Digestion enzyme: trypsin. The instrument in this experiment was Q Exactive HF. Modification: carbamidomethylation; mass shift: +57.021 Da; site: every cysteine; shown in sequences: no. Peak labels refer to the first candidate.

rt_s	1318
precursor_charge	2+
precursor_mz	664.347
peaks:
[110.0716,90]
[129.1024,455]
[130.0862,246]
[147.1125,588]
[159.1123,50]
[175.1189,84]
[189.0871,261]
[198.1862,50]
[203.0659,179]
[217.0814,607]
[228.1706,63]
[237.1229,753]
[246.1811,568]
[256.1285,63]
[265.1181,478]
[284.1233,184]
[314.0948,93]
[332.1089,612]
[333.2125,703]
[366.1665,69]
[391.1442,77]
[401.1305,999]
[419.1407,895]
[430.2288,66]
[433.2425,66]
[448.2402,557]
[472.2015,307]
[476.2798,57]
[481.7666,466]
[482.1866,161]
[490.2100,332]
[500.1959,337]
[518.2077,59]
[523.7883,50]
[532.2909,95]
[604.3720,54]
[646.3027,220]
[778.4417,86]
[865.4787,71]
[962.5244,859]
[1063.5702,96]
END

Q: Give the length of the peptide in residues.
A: Peptide length = 12 residues.

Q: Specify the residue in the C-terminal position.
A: That is arginine (R).

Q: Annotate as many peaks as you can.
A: 175.1189 y1 | 476.2798 y4 | 604.3720 y5 | 778.4417 y7 | 865.4787 y8 | 433.2425 y8^2+ | 962.5244 y9 | 481.7666 y9^2+ | 1063.5702 y10 | 532.2909 y10^2+ | 265.1181 b2 | 366.1665 b3 | 237.1229 a2

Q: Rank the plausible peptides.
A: TYTPSSSKSLTR [0.99]

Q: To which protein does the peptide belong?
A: Alpha-2-macroglobulin (DPMN_107739, A0A9D4K7I7), residues 474 to 485.

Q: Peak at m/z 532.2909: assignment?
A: That peak, m/z 532.2909, is y10^2+: the last 10 residues (TPSSSKSLTR), charge 2+.